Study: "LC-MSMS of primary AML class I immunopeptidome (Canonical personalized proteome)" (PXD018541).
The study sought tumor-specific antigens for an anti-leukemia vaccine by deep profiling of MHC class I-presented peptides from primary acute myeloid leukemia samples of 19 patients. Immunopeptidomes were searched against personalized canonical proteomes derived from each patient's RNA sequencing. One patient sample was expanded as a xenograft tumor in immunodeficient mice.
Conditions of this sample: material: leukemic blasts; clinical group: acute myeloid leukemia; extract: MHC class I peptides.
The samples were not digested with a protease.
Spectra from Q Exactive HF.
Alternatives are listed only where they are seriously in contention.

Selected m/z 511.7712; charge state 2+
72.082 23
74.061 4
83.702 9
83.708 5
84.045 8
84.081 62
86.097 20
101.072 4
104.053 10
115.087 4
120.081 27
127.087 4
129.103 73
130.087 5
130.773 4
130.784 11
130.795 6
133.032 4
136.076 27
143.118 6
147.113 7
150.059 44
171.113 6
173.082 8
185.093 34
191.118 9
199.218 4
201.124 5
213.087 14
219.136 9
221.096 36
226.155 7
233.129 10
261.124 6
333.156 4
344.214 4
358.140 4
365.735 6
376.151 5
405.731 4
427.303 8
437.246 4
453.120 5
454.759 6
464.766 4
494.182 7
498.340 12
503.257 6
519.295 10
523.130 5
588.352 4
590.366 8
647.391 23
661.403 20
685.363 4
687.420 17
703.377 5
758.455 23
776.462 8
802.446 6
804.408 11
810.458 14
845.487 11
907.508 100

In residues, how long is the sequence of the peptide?
It contains 9 residues.

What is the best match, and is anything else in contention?
DPYKKAVAM - high, 99%

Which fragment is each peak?
72.082 imm(V) | 84.081 imm(K-NH3) | 104.053 imm(M) | 136.076 imm(Y) | 143.118 int(AV-CO) | 150.059 y1 | 171.113 int(AV) | 185.093 a2 | 213.087 b2 | 221.096 y2 | 233.129 int(PY-CO) | 261.124 int(PY) | 358.140 b3-H2O | 376.151 b3 | 405.731 y7++ | 427.303 int(KKAV) | 437.246 b8++ | 503.257 parent-NH3++ | 519.295 y5 | 588.352 int(PYKKA) | 647.391 y6 | 685.363 b6-H2O | 687.420 int(PYKKAV) | 703.377 b6 | 802.446 b7 | 810.458 y7 | 907.508 y8